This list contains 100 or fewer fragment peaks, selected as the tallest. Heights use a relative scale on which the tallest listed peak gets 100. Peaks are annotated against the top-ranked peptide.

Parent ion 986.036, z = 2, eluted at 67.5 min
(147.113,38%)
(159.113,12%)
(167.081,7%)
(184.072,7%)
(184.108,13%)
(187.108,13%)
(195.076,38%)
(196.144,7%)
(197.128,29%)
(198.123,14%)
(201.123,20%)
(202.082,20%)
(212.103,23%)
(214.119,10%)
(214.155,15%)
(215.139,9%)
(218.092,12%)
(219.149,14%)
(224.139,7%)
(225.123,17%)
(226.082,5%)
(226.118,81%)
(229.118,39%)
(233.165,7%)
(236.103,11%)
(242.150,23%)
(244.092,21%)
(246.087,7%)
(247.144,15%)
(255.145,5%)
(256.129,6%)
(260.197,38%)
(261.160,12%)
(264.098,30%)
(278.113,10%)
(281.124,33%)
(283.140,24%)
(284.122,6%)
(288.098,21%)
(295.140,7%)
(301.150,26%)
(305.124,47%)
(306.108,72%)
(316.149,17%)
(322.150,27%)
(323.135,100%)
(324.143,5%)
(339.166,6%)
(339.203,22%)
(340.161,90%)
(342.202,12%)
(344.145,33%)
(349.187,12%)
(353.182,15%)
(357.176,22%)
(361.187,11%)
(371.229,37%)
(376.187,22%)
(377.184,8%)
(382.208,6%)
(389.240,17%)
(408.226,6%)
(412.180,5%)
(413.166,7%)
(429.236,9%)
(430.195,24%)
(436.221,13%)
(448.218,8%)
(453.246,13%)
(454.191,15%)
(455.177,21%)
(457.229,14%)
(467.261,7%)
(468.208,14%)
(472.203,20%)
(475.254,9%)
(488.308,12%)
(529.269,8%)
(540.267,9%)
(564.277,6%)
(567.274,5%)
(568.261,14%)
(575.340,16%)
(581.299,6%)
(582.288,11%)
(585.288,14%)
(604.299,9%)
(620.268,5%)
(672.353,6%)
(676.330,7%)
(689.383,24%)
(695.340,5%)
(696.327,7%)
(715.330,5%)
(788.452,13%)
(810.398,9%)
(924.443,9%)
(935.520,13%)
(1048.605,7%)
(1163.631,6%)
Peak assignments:
147.11 y1 +K
260.20 y2 +I
389.24 y3 +E
488.31 y4 +V
575.34 y5 +S
689.38 y6 +N
788.45 y7 +V
935.52 y8 +F
1048.61 y9 +I
212.10 b2 +NP
340.16 b3 +Q
453.25 b4 +L
581.30 b5 +Q
696.33 b6 +D
371.23 y3-18
672.35 y6-17
195.08 b2-17
322.15 b3-18
323.14 b3-17
436.22 b4-17
564.28 b5-17
184.11 a2
283.14 int. VNS-18
301.15 int. VNS
316.15 int. SVE
339.20 int. PQL
342.20 int. VEI
357.18 int. LQD
361.19 int. FVN
429.24 int. SVEI
430.20 int. NSVE
448.22 int. FVNS
467.26 int. PQLQ
582.29 int. PQLQD
Assignment: NPQLQDLNIFVNSVEIK
Reliability: probable
PTMs: none
Formula: C88H143N23O28
Explained intensity: 43%
Bonds covered: 14 of 16
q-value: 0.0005

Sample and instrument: The protease used was trypsin. Fragmentation was carried out by HCD.